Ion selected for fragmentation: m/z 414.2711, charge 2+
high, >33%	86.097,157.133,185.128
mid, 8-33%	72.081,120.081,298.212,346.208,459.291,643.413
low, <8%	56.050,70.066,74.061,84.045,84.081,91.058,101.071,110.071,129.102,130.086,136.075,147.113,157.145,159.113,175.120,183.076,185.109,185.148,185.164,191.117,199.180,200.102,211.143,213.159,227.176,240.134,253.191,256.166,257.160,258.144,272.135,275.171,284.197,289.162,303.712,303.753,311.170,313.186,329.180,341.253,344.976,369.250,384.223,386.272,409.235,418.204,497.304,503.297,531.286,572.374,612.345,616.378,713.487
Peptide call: ALALLAQK
Confidence: near certain
Modified residues: none
Molecular formula: C38H70N10O10
Mass error: +0.0 ppm
Bonds covered: 6 of 7
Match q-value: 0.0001
Observed mass: 826.528 Da
Residues whose order the peaks leave open: A1-L2
Annotation: imm. L/I 86.097, a2 157.133, b2 185.128, y6 643.413, y3 346.208, y4 459.291, int(LAL) 298.212, b3 256.166, y2-NH3 258.144, y1 147.113, y5 572.374, y1-H2O 129.102, y2 275.171, y2-H2O 257.160, b4 369.250, imm. Q 101.071, imm. K-NH3 84.081, int(AQ) 200.102, y1-NH3 130.086, int(LL) 227.176, int(LL-CO) 199.180, int(LAQ) 313.186, imm. Q-NH3 84.045, a4 341.253, y3-NH3 329.180

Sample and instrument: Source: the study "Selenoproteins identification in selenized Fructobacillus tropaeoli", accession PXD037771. Sample origin: Fructobacillus tropaeoli. Recorded for this sample: strain: CRL 2034; material: cell-free extract; medium: MRSf; time: 24 h growth; extract: size-exclusion chromatography selenium peak fraction, trypsin digest. Peptides were generated by digestion with trypsin. Spectra were acquired by HCD fragmentation; the instrument was Q Exactive HF.